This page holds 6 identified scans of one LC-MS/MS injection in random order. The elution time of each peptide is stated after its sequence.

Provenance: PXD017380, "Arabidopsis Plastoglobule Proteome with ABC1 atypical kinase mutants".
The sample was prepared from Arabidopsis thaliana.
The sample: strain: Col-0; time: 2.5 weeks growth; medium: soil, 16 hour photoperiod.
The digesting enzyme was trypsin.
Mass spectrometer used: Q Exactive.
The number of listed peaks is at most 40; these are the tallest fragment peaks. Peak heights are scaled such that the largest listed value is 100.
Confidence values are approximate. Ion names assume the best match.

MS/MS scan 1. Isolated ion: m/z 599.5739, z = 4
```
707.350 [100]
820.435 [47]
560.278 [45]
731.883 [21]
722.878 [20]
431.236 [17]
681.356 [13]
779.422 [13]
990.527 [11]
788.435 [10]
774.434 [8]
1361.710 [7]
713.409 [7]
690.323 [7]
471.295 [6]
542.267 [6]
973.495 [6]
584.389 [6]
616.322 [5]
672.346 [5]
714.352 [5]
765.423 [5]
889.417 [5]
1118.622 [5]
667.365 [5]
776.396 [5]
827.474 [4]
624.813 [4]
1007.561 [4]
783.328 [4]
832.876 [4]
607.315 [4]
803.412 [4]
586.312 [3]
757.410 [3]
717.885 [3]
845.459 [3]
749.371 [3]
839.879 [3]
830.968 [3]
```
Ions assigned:
| m/z | ion |
|---|---|
| 431.236 | y3 |
| 560.278 | y4 |
| 707.350 | y5 |
| 820.435 | y6 |
| 765.423 | y18+++ |
| 471.295 | b4 |
| 713.409 | b6 |
| 827.474 | b7 |
| 990.527 | b8 |
| 1118.622 | b9 |
| 1361.710 | b11 |
| 681.356 | b11++ |
| 731.883 | b12++ |
| 788.435 | b13++ |
| 542.267 | y4-H2O |
| 690.323 | y5-NH3 |
| 803.412 | y6-NH3 |
| 776.396 | y12-NH3++ |
| 973.495 | b8-NH3 |
| 672.346 | b11-H2O++ |
| 722.878 | b12-H2O++ |
| 779.422 | b13-H2O++ |
Possible identities:
* TLKQLENYKNETILFEQQR (prob. 0.99)
Retention time: 33.3 min

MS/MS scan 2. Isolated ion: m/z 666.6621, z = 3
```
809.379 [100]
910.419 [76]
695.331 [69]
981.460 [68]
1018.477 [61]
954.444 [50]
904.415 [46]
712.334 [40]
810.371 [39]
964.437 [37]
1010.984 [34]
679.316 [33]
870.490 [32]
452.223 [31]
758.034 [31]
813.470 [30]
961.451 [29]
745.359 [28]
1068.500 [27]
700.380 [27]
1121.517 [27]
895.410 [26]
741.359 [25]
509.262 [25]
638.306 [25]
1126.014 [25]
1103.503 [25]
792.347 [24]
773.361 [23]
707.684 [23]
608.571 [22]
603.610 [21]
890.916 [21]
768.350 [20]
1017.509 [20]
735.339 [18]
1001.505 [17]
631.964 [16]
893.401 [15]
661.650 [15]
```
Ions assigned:
| m/z | ion |
|---|---|
| 452.223 | y3 |
| 638.306 | y4 |
| 695.331 | y5 |
| 809.379 | y6 |
| 910.419 | y7 |
| 981.460 | y8 |
| 810.371 | y14++ |
| 700.380 | b6 |
| 813.470 | b7 |
| 870.490 | b8 |
| 1017.509 | b9 |
| 509.262 | b9++ |
| 792.347 | y6-NH3 |
| 893.401 | y7-NH3 |
| 964.437 | y8-NH3 |
| 1121.517 | y10-CH4SO |
Possible identities:
* KHLYSAIGM(+15.99)ATNGWYNR (prob. 0.99)
Retention time: 30.5 min

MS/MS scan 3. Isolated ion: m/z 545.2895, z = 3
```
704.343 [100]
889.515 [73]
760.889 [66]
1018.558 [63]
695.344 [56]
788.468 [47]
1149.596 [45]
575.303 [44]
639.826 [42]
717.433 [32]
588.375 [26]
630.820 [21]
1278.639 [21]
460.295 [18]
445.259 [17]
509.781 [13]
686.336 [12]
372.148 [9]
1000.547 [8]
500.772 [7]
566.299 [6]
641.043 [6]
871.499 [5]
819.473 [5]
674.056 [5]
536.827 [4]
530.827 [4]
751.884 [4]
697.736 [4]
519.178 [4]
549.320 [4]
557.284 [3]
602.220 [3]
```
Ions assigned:
| m/z | ion |
|---|---|
| 460.295 | y4 |
| 717.433 | y6 |
| 788.468 | y7 |
| 889.515 | y8 |
| 445.259 | y8++ |
| 1018.558 | y9 |
| 509.781 | y9++ |
| 1149.596 | y10 |
| 575.303 | y10++ |
| 1278.639 | y11 |
| 639.826 | y11++ |
| 704.343 | y12++ |
| 760.889 | y13++ |
| 871.499 | y8-H2O |
| 1000.547 | y9-H2O |
| 500.772 | y9-H2O++ |
| 566.299 | y10-H2O++ |
| 630.820 | y11-H2O++ |
| 695.344 | y12-H2O++ |
| 751.884 | y13-H2O++ |
| 519.178 | internal-EEME |
Possible identities:
* ILEEMETAEKALTR (prob. 0.99)
Retention time: 35.6 min

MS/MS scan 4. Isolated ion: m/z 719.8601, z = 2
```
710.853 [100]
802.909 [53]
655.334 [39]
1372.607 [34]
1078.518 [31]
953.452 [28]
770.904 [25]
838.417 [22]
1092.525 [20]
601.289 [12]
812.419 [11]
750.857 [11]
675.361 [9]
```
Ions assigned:
| m/z | ion |
|---|---|
| 675.361 | y5 |
| 838.417 | y6 |
| 953.452 | y7 |
| 655.334 | y10++ |
| 601.289 | b5 |
| 1078.518 | b9 |
| 1092.525 | y8-NH3 |
| 710.853 | prec-H2O++ |
Possible identities:
* ESIRDYLSNWR (prob. 0.99)
Retention time: 36.7 min

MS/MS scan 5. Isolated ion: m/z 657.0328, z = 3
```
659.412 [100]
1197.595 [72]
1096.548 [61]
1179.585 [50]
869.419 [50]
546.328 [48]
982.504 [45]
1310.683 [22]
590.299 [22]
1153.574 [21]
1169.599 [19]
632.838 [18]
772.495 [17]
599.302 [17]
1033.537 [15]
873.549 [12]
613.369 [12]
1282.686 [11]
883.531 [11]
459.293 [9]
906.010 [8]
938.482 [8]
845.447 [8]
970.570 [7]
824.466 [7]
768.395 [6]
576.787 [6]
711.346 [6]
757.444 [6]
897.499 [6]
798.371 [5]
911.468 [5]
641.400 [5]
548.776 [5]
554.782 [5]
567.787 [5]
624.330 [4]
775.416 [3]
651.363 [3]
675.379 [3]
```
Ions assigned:
| m/z | ion |
|---|---|
| 459.293 | y4 |
| 546.328 | y5 |
| 659.412 | y6 |
| 772.495 | y7 |
| 873.549 | y8 |
| 906.010 | y15++ |
| 869.419 | b7 |
| 982.504 | b8 |
| 1096.548 | b9 |
| 548.776 | b9++ |
| 1197.595 | b10 |
| 599.302 | b10++ |
| 1310.683 | b11 |
| 641.400 | y6-H2O |
| 970.570 | y9-NH3 |
| 897.499 | y15-NH3++ |
| 1179.585 | b10-H2O |
| 590.299 | b10-H2O++ |
| 1169.599 | a10 |
| 1282.686 | a11 |
| 651.363 | prec-NH3+++ |
Possible identities:
* ASYLRYDLNTIISSKPK (prob. 0.99)
Retention time: 33.7 min

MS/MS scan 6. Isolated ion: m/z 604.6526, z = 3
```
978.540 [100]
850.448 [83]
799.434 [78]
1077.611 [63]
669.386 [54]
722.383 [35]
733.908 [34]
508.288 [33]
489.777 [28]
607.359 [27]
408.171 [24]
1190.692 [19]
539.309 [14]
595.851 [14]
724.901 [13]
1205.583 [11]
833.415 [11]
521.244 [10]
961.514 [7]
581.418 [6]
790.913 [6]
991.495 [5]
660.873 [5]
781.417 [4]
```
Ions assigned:
| m/z | ion |
|---|---|
| 508.288 | y4 |
| 607.359 | y5 |
| 722.383 | y6 |
| 850.448 | y7 |
| 978.540 | y8 |
| 489.777 | y8++ |
| 1077.611 | y9 |
| 539.309 | y9++ |
| 1190.692 | y10 |
| 595.851 | y10++ |
| 669.386 | y11++ |
| 733.908 | y12++ |
| 799.434 | y13++ |
| 1205.583 | b10 |
| 833.415 | y7-NH3 |
| 961.514 | y8-NH3 |
| 660.873 | y11-NH3++ |
| 724.901 | y12-H2O++ |
| 790.913 | y13-NH3++ |
| 521.244 | internal-MEFL |
Possible identities:
* DVMEFLVKQDVVAYR (prob. 0.99)
Retention time: 39.5 min